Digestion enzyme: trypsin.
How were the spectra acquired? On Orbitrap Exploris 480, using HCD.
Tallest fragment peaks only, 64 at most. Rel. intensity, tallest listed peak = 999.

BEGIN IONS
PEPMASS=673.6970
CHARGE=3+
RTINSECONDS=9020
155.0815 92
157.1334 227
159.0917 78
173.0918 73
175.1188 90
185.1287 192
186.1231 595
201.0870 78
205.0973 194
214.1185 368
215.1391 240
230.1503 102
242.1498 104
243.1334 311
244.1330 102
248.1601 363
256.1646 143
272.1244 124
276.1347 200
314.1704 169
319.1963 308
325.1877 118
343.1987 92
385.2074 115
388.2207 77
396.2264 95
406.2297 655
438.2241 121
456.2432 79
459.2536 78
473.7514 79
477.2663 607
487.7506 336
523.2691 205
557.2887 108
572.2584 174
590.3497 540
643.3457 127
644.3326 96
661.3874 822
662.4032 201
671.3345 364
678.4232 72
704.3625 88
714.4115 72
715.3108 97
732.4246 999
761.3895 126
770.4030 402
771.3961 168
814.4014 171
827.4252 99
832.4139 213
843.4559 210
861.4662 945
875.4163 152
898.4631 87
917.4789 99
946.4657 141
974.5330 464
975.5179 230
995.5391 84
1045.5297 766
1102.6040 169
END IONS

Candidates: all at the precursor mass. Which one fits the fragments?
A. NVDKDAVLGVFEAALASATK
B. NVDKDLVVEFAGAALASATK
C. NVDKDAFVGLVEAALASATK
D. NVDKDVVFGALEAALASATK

NVDKDVVFGALEAALASATK, candidate D.

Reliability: 0.99
Fragment assignments:
m/z 248.1601: y2+
m/z 319.1963: y3+
m/z 406.2297: y4+
m/z 477.2663: y5+
m/z 590.3497: y6+
m/z 661.3874: y7+
m/z 732.4246: y8+
m/z 861.4662: y9+
m/z 1102.6040: y12+
m/z 214.1185: b2+
m/z 671.3345: b6+
m/z 770.4030: b7+
m/z 917.4789: b8+
m/z 487.7506: b9++
m/z 1045.5297: b10+
m/z 523.2691: b10++
m/z 644.3326: b12++
m/z 230.1503: y2-H2O+
m/z 388.2207: y4-H2O+
m/z 459.2536: y5-H2O+
m/z 714.4115: y8-H2O+
m/z 843.4559: y9-H2O+
m/z 186.1231: a2+
m/z 155.0815: int AT-H2O
m/z 157.1334: int AL-CO
m/z 173.0918: int AT
m/z 185.1287: int AL
m/z 201.0870: int EA
m/z 205.0973: int FG
m/z 215.1391: int LE-CO
m/z 242.1498: int GAL
m/z 243.1334: int LE
m/z 256.1646: int AAL
m/z 272.1244: int EAA
m/z 276.1347: int FGA
m/z 314.1704: int DVV
m/z 343.1987: int VDK
m/z 385.2074: int ALEA